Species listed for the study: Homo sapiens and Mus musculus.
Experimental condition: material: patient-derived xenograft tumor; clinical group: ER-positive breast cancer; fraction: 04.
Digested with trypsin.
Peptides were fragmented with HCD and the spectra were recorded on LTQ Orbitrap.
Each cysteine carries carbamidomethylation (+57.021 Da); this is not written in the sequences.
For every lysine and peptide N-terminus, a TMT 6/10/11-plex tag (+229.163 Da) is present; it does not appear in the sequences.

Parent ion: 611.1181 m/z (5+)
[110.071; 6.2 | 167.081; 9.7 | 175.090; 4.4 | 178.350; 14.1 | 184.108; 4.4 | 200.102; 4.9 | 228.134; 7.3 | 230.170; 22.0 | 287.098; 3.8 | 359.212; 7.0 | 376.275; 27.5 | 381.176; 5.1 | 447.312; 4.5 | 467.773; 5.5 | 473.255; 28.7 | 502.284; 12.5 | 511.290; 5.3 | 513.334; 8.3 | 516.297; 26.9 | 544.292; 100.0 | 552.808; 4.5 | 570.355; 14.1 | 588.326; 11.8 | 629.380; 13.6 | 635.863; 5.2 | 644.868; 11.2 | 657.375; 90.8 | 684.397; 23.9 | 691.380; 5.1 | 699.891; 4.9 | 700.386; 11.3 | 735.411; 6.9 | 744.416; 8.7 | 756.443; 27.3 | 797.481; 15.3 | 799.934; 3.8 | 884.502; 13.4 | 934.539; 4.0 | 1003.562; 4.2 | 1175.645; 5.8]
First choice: ENALVQM[+15.9949]ADGNQAQLAMSHLNGHK
Certainty: 0.50
Lower-ranked matches: ENALVQMADGNQAQLAM[+15.9949]SHLNGHK 0.40
The site of the modification is ambiguous.
Protein: Polypyrimidine tract-binding protein 1 (PTBP1, P26599) | Position in protein: 401-424 | Precursor neutral mass: 3050.554 Da
Annotated peaks under the best match:
- b3, 544.292
- b4, 657.375
- b2, 473.255
- y1, 376.275
- b5, 756.443
- a3, 516.297
- y4, 684.397
- cleaved tag, 230.170
- y5, 797.481
- y3, 570.355
- a4, 629.380
- b6, 884.502
- y7-H2O^2+, 502.284
- y2, 513.334
- internal VQ, 228.134
- b1, 359.212
- Imm-H, 110.071
- y6^2+, 467.773
- y7^2+, 511.290
- internal QA, 200.102
- y7-H2O, 1003.562
- y6, 934.539
- internal DGN, 287.098